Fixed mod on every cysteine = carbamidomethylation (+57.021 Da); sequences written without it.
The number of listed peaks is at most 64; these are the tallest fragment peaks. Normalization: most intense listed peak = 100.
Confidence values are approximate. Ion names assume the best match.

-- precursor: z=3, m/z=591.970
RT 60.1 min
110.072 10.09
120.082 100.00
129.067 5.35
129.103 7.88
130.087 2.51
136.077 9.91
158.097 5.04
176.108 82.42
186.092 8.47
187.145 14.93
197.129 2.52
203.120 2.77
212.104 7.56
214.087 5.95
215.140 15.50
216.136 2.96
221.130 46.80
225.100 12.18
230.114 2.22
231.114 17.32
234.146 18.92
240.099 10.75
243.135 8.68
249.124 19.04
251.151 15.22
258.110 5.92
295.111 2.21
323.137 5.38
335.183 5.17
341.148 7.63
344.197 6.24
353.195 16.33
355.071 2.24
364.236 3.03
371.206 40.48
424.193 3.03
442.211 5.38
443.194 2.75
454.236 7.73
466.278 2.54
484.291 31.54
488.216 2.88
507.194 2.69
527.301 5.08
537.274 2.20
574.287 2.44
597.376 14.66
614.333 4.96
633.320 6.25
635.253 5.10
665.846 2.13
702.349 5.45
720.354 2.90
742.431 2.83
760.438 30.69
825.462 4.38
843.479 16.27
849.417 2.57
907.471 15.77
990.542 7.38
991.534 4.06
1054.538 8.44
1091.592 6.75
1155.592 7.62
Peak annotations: 234.146 y2 +SK, 371.206 y3 +H, 484.291 y4 +I, 597.376 y5 +I, 760.438 y6 +Y, 907.471 y7 +M[Oxidation], 454.236 y7^2, 1054.538 y8 +F, 1155.592 y9 +T, 249.124 b2 +FT, 720.354 b6, 129.103 y1-H2O, 130.087 y1-NH3, 216.136 y2-H2O, 353.195 y3-H2O, 466.278 y4-H2O, 742.431 y6-H2O, 843.479 y7-CH4SO, 990.542 y8-CH4SO, 1091.592 y9-CH4SO, 633.320 y10-H2O^2, 231.114 b2-H2O, 344.197 b3-H2O, 702.349 b6-H2O, 849.417 b7-H2O, 221.130 a2, 187.145 internal TI-CO, 197.129 internal TI-H2O, 212.104 internal QT-H2O, 215.140 internal TI, 225.100 internal HS, 230.114 internal QT, 240.099 internal EQ-H2O, 243.135 internal IE, 251.151 internal IH, 258.110 internal EQ, 295.111 internal FM[Oxidation], 364.236 internal IIH, 424.193 internal M[Oxidation]YI, 527.301 internal YIIH, 537.274 internal M[Oxidation]YII, 110.072 imm. H, 120.082 imm. F, 136.077 imm. Y
Peptide: FTIEQTFM[Oxidation]YIIHSK, 99%
Mods: oxidation on M8 | Chemical formula: C83H124N18O23S | Theoretical neutral mass: 1772.8807 Da | Share of listed intensity explained: 78% | From protein: Zinc finger and BTB domain-containing protein 39 (ZBTB39, O15060) | Location: 691-704 | Neutral mass: 1772.888 Da

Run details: Sampled organism(s): Homo sapiens. Peptide fragmentation: HCD.